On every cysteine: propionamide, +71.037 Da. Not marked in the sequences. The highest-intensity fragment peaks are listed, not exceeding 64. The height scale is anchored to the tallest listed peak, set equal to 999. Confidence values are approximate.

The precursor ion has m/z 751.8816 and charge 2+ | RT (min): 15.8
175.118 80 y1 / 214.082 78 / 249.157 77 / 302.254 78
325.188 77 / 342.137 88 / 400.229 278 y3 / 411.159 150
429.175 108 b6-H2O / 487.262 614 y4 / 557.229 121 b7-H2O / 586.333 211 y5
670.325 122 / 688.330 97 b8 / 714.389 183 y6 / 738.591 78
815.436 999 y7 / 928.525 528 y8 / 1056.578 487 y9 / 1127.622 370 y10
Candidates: {"GSGSSAQITQVSPQR": "firm"}
Modifications: none | Chemical formula: C60H103N21O24 | Calculated mass: 1501.7485 Da | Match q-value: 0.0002 | Taxon: Mus musculus | Observed mass: 1501.749 Da | Order taken from the database: G1-S5, P13-Q14

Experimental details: Material from Mus musculus was analysed. Conditions of this sample: strain: C2C12A2 myoblast subclone; material: small extracellular vesicles (exosomes) from culture supernatant; extract: ultracentrifugation exosome pellet, SDS-PAGE in-gel trypsin digest. Digestion protease: trypsin. The mass spectrometer used was Orbitrap Exploris 240, with HCD as the fragmentation method.